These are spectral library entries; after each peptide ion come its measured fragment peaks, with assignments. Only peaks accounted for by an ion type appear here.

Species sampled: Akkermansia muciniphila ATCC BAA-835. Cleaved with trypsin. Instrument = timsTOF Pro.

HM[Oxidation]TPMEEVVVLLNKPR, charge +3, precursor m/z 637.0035
285.099	2	b2
358.143	2	internal PME
362.228	1	y6-NH3(2+)
370.741	4	y6(2+)
386.150	2	b3
400.268	5	y3
469.812	5	y8(2+)
497.281	2	y4-NH3
514.306	14	y4
526.727	3	b9-H2O(2+)
585.263	8	b10(2+)
614.240	13	b5
627.389	36	y5
723.445	2	y6-NH3
740.474	34	y6
743.280	14	b6
808.321	2	b7-CH4SO
839.540	23	y7
872.321	30	b7
921.589	3	y8-NH3
938.616	8	y8
971.388	14	b8
1037.687	2	y9
1070.461	19	b9
1606.872	3	y14-H2O
1624.898	10	y14
1908.995	100	p
Posterior probability: 0.99

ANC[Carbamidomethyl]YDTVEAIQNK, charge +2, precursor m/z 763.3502
346.113	2	b3
372.188	3	y3-NH3
389.213	7	y3
439.127	4	internal C[Carbamidomethyl]YD
502.296	6	y4
573.332	8	y5
607.184	3	b5-NH3
624.207	5	b5
702.375	8	y6
708.225	3	b6-NH3
754.339	6	p-H2O(2+)
754.836	9	p-NH3(2+)
801.438	10	y7
806.307	3	b7-H2O
902.488	8	y8
1525.689	100	p
Posterior probability: 0.99